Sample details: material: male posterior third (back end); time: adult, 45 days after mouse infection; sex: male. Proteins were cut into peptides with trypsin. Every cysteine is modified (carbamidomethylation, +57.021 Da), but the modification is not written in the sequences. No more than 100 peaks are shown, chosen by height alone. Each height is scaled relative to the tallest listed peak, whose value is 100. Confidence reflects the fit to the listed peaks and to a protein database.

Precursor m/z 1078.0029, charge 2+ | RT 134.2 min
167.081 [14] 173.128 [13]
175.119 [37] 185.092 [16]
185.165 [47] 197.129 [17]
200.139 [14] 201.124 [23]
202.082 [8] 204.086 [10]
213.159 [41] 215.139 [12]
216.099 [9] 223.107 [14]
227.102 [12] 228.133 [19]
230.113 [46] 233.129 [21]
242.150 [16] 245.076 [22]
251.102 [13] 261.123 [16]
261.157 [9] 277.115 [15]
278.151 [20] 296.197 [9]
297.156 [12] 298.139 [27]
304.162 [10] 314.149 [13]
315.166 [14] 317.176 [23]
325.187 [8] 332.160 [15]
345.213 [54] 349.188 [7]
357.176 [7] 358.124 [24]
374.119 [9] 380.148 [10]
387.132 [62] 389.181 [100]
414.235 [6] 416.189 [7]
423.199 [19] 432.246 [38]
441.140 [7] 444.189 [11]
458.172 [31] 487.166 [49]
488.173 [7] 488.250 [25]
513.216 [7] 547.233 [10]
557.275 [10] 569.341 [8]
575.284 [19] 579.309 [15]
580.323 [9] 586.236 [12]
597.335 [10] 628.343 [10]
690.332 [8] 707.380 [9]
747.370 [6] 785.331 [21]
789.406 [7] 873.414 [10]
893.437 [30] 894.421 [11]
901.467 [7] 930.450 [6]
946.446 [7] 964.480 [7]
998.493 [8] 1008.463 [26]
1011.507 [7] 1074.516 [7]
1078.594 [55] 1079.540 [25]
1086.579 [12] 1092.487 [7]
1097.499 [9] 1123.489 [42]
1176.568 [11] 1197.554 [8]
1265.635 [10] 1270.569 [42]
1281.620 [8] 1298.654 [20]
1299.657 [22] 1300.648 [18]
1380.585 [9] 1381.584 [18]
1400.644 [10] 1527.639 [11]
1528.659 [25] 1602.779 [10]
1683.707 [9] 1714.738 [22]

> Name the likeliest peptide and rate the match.
VLTQWEQFDDGEQFSPTK [99%]

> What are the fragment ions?
- 345.213: y3
- 185.165: a2
- 1270.569: y11
- 1123.489: y10
- 213.159: b2
- 432.246: y4
- 893.437: y8
- 1008.463: y9
- 1381.584: y12-NH3
- 332.160: int(FSP)
- 579.309: y5
- 314.149: int(FSP-H2O)
- 1527.639: y13
- 444.189: int(QWE)
- 628.343: b5
- 1380.585: y12-H2O
- 296.197: b3-H2O
- 707.380: y6
- 414.235: y4-H2O

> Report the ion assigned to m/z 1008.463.
Ion y9 is the peak at m/z 1008.463: the last 9 residues (DGEQFSPTK), charge 1+.

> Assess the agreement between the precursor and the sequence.
The deviation from the calculated m/z of 1078.0026 is +0.3 ppm.

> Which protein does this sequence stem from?
ORM1-like protein 2 (A0A5K4FFK7), residues 82 to 99.